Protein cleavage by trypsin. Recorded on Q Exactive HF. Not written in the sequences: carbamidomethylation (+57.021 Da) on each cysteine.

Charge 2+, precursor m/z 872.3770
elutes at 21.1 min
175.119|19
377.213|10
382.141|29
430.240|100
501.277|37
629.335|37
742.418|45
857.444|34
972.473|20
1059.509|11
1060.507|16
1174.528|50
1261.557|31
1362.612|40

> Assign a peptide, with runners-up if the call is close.
#1 YAM[Oxidation]TSN[Deamidated]SDN[Deamidated]LGAAPSAR [99%]

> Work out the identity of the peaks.
175.12 [y1]; 382.14 [b3]; 430.24 [y4]; 501.28 [y5]; 629.34 [y7]; 742.42 [y8]; 857.44 [y9]; 972.47 [y10]; 1059.51 [y11]; 1174.53 [y12]; 1261.56 [y13]; 1362.61 [y14]

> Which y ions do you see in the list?
y1, y4, y5, y7, y8, y9, y10, y11, y12, y13 and y14.

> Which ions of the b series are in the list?
b3.

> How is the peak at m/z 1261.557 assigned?
m/z 1261.557, ion y13, the last 13 residues (SNSDNLGAAPSAR), charge 1+.

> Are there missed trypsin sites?
None present.